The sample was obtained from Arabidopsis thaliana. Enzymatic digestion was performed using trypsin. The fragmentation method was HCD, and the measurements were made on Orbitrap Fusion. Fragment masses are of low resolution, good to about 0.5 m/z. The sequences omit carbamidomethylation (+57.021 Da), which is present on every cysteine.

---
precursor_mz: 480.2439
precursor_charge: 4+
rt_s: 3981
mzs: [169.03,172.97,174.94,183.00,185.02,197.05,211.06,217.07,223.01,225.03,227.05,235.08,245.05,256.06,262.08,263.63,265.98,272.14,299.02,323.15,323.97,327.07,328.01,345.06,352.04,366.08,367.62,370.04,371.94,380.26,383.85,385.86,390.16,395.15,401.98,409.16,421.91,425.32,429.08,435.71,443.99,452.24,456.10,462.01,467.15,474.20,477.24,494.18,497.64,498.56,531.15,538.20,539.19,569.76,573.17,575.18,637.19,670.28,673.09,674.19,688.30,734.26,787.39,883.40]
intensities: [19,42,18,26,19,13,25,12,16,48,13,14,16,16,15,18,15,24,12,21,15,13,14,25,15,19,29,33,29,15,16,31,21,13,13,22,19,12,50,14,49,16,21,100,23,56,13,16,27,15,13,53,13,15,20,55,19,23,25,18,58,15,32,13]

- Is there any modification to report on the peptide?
  Yes. Present: oxidation on M15.

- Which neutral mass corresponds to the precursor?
  1916.946 Da [(m/z − 1.00728) × 4].

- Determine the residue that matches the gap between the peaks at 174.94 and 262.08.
  gap=87.14; residue=serine (S); residue mass=87.03

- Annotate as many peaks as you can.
  y1 at 174.94, a2 at 197.05, b2 at 225.03, y2-NH3 at 245.05, y2 at 262.08, b5^2 at 263.63, y6^2 at 367.62, b7^2 at 385.86, y3 at 409.16, b4 at 429.08, y8^2 at 462.01, y4 at 538.20, y4 iso1 at 539.19, y10^2 at 575.18, y5 at 637.19, y6 at 734.26, b8 at 883.40

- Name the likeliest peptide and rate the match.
  #1 SHFGPFPLLTSPVEM(+15.99)SR	0.99